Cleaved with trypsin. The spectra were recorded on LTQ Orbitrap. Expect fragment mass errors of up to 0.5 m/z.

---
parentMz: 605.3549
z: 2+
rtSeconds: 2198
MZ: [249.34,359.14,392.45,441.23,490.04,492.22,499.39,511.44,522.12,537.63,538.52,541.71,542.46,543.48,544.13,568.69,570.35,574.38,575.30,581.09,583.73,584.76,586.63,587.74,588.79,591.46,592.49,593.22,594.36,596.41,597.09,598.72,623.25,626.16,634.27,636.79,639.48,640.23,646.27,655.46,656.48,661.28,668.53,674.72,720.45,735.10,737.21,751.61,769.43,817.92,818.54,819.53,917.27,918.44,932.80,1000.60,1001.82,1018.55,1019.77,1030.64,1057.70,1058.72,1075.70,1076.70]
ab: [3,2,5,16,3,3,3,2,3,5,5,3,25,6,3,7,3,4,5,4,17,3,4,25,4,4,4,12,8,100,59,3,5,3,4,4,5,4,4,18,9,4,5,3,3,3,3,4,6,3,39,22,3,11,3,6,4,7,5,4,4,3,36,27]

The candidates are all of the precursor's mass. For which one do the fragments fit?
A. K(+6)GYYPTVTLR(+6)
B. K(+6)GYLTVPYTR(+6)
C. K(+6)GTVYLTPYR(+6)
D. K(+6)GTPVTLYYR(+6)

Candidate C. Matching b and y ions: 4 for A, 5 for B, 11 for C and 4 for D.

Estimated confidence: 0.99
Ions assigned: b4 at 392.45; y3 at 441.23; y4 at 542.46; y4 isotope at 543.48; p-H2O(2+) at 596.41; y5 at 655.46; y5 isotope at 656.48; b6 at 668.53; b7-H2O at 751.61; b7 at 769.43; y6 at 818.54; y6 isotope at 819.53; y8-H2O at 1000.60; y8 at 1018.55; y9-H2O at 1057.70; y9 at 1075.70; y9 isotope at 1076.70